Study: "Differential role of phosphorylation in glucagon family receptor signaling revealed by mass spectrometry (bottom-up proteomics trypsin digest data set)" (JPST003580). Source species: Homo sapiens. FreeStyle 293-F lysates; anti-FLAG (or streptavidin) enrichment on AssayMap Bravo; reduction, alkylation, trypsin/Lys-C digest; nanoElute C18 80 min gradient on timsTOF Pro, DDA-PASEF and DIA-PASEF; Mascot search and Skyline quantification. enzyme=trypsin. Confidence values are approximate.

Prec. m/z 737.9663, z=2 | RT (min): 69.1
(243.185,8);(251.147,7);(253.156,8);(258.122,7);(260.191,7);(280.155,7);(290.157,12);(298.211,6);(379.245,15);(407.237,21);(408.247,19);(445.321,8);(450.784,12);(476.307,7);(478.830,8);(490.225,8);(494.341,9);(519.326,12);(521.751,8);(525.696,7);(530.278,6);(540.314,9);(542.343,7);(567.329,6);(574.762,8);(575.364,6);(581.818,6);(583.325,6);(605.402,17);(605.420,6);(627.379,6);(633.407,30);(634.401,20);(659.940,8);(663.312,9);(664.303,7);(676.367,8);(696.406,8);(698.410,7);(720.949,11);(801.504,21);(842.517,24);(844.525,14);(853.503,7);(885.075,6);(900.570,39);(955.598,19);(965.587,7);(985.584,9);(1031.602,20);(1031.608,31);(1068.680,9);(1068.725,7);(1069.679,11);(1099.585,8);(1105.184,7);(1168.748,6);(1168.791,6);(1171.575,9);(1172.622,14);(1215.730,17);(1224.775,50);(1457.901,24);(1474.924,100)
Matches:
1. HLGVILPAVMLALK: near certain
Molecular formula: C70H123N17O15S
Monoisotopic mass: 1473.9105 Da
Intensity explained: 51%
Bonds covered: 8 of 13
Species: Homo sapiens
Observed mass: 1473.918 Da
Order not shown by the fragments: H1-L2, G3-V4, P7-A8, L11-A12, L13-K14
Peak labels: {"251.147": "b2", "290.157": "b3-18", "298.211": "LAL internal", "379.245": "a4", "407.237": "b4", "450.784": "b9^2", "575.364": "y5", "583.325": "PAVMLA internal", "633.407": "b6", "801.504": "b8", "842.517": "y8", "900.570": "b9", "955.598": "y9", "1031.608": "b10", "1068.680": "y10", "1069.679": "y10 M+1", "1215.730": "b12", "1224.775": "y12", "1474.924": "precursor"}